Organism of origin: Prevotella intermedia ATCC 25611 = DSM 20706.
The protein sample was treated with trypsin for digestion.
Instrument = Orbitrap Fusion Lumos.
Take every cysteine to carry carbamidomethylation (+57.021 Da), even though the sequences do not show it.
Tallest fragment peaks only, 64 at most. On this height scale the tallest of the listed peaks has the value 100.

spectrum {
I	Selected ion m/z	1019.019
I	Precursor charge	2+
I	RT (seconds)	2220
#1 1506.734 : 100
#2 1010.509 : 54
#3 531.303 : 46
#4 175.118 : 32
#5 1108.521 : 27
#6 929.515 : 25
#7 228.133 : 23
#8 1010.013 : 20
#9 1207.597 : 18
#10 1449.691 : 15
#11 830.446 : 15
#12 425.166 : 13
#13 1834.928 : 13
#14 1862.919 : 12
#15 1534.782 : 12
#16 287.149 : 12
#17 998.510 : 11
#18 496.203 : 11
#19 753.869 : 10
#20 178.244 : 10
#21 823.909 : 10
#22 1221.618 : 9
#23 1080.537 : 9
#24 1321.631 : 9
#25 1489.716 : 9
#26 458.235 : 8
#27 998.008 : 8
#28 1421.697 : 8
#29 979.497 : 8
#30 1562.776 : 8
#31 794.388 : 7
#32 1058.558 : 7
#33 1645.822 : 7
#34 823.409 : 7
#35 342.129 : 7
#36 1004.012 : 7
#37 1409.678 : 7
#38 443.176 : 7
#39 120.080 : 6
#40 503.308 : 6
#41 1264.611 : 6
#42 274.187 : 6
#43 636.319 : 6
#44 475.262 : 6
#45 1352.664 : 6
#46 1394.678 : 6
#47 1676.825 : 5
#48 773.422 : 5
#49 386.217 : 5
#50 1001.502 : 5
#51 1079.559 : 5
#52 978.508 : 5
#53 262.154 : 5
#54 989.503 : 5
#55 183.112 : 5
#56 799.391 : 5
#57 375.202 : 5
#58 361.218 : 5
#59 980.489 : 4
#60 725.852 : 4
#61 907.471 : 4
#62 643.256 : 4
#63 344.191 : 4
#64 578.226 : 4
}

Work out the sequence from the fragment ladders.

Precursor m/z = 1019.019, charge = 2+, neutral mass = 2036.023 Da.

The y ladder begins at 19.018 (water plus a proton) and is read from the C-terminus:
y1 175.118: +156.100 = R
y2 274.187: +99.069 = V
y3 361.218: +87.031 = S
y4 475.262: +114.044 = N
y 773.422: +298.160 = an unread stretch
y 830.446: +57.024 = G
y 929.515: +99.069 = V
y 1058.558: +129.043 = E
y 1221.618: +163.060 = Y
y 1352.664: +131.046 = M
y 1409.678: +57.014 = G
y 1506.734: +97.056 = P
Going from the last y ion to the whole peptide (MH+): 530.30 = an unread stretch

b ions: N-terminus first, starting mass one proton (1.007):
b 228.133: +227.126 = possibly A + R, or L/I + N, or Q + V
b 375.202: +147.069 = F
b 531.303: +156.101 = R
b 1108.521: +577.218 = an unread stretch
b 1207.597: +99.076 = V
b 1264.611: +57.014 = G
b 1321.631: +57.020 = G
b 1449.691: +128.060 = Q
b 1562.776: +113.085 = L/I
b 1676.825: +114.049 = N
b 1862.919: +186.094 = possibly W, or S + V
Last b ion to MH+ minus water: 156.10 = R

That gives {227.126}FRPGMYEVGGQLNSVR; these steps do not settle the rest. Mass does not tell L from I, so L stands for either.

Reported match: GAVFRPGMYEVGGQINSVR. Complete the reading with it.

227.126: GAV, 227.127 by calculation
Its calculated mass is 2036.026 Da, and the precursor gives 2036.023.

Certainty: high
Explained peaks:
* 175.12 = y(1)
* 274.19 = y(2)
* 361.22 = y(3)
* 475.26 = y(4)
* 773.42 = y(7)
* 830.45 = y(8)
* 929.52 = y(9)
* 1058.56 = y(10)
* 1221.62 = y(11)
* 1352.66 = y(12)
* 1409.68 = y(13)
* 1506.73 = y(14)
* 753.87 = y(14)++
* 228.13 = b(3)
* 375.20 = b(4)
* 531.30 = b(5)
* 1108.52 = b(10)
* 1207.60 = b(11)
* 1264.61 = b(12)
* 1321.63 = b(13)
* 1449.69 = b(14)
* 1562.78 = b(15)
* 1676.83 = b(16)
* 1862.92 = b(18)
* 344.19 = y(3)-NH3
* 458.24 = y(4)-NH3
* 1489.72 = y(14)-NH3
* 1645.82 = y(15)-NH3
* 823.41 = y(15)-NH3++
* 799.39 = b(8)-NH3
* 503.31 = a(5)
* 1421.70 = a(14)
* 1534.78 = a(15)
* 1834.93 = a(18)
* 1010.01 = prec-H2O++
* 1010.51 = prec-NH3++
* 578.23 = PGMYE internal
* 120.08 = immonium F
* 823.91 = y(15)-NH3++ iso1